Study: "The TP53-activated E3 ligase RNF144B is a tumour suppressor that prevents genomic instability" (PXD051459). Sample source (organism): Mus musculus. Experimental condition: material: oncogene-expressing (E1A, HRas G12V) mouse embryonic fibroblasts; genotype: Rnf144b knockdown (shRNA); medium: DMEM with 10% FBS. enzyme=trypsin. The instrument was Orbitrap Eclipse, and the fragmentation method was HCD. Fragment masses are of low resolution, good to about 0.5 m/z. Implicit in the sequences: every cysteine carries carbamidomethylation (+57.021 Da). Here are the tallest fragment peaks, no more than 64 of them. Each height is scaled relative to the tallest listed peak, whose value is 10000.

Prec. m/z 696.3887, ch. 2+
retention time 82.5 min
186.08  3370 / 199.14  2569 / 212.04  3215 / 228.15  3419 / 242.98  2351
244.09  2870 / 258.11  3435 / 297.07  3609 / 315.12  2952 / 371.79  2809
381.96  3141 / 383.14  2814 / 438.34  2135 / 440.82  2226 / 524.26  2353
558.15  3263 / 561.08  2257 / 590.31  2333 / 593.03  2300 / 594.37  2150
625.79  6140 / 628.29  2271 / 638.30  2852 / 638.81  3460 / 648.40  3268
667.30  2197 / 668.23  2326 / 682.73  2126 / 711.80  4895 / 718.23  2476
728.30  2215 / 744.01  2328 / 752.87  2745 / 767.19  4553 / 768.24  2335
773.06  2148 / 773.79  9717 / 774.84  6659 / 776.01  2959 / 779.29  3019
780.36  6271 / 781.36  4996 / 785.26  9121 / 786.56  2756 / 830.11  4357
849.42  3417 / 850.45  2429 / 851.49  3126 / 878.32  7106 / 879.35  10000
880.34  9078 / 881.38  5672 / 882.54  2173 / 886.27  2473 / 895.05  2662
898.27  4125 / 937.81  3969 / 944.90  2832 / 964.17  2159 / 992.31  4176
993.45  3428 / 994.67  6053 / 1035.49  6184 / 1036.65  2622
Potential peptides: no confident match
Neutral mass: 1390.763 Da